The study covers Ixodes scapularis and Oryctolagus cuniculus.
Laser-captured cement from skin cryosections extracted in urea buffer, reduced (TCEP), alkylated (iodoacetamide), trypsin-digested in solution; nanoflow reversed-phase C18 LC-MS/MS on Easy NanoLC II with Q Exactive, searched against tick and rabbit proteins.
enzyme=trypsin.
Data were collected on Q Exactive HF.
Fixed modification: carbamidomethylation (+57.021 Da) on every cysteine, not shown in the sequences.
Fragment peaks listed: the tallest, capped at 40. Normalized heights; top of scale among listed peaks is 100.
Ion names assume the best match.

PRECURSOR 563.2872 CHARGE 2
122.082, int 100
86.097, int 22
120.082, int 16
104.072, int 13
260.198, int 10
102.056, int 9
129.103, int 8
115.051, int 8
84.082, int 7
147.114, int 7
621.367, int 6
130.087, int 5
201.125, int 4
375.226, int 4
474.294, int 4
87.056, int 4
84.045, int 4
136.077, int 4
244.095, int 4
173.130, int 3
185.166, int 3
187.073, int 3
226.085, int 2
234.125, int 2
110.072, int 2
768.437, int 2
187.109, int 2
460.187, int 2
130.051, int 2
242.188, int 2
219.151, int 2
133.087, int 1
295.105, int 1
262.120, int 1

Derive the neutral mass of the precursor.
Computed: 1124.560 Da. Method: (m/z − 1.00728) × 2.

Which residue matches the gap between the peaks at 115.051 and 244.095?
Gap: 129.044 | Match: glutamate (E) | Residue mass: 129.043

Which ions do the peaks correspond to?
mz,ion
84.05,imm. E-18
84.08,imm. K-17
86.10,imm. L/I
87.06,a2
102.06,imm. E
115.05,b2
120.08,imm. F
129.10,y1-18
130.09,y1-17
147.11,y1
226.09,b3-18
242.19,y2-18
244.10,b3
260.20,y2
375.23,y3
474.29,y4
621.37,y5
768.44,y6

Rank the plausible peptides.
GGENFFVDLK [0.99]